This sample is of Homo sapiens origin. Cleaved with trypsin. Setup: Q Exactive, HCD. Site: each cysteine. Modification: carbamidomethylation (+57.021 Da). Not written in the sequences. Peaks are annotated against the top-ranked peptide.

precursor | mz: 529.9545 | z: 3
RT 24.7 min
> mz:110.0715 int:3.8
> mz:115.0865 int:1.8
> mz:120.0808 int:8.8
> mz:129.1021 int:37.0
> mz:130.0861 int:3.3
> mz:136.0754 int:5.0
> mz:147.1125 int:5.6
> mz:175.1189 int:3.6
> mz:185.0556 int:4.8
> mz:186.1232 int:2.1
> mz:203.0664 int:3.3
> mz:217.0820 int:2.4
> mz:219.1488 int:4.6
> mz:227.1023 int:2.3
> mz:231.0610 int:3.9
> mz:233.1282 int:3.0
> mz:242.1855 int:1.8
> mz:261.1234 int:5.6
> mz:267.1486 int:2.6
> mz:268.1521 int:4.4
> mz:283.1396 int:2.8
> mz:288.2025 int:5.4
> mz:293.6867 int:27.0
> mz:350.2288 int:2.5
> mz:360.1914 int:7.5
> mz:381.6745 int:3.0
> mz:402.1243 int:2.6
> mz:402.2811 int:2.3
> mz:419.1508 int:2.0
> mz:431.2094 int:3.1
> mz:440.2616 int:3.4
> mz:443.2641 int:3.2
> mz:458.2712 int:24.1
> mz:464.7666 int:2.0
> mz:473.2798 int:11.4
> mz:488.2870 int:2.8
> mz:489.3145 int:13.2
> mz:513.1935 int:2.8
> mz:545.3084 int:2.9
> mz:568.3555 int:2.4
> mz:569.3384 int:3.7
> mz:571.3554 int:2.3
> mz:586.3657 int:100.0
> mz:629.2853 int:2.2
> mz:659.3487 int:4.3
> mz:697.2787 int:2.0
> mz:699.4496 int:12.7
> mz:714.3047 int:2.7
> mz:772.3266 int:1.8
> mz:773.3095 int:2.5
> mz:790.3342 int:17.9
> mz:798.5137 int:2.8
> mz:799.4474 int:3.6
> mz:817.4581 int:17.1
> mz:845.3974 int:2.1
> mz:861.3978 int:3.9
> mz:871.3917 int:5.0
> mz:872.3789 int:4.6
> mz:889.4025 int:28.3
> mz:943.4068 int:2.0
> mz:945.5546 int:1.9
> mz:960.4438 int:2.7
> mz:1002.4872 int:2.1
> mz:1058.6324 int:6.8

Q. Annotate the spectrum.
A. 147.1125: y1, 402.2811: y3, 489.3145: y4, 586.3657: y5, 293.6867: y5++, 699.4496: y6, 350.2288: y6++, 798.5137: y7, 1058.6324: y9, 231.0610: b2, 402.1243: b4, 790.3342: b7, 889.4025: b8, 1002.4872: b9, 129.1021: y1-H2O, 130.0861: y1-NH3, 568.3555: y5-H2O, 569.3384: y5-NH3, 513.1935: b5-NH3, 772.3266: b7-H2O, 773.3095: b7-NH3, 871.3917: b8-H2O, 872.3789: b8-NH3, 203.0664: a2, 186.1232: internal GK, 233.1282: internal PY-CO, 261.1234: internal PY, 360.1914: internal PYV, 440.2616: internal PSVR, 488.2870: internal KPYV, 136.0754: imm Y

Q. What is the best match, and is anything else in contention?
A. DDNGKPYVLPSVRK
Certainty: 99%

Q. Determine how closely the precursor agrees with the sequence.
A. Theoretical m/z = 529.9545, thus error = 0.0 ppm.

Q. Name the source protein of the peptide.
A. Aspartate aminotransferase, mitochondrial (GOT2, P00505), residues 69 to 82.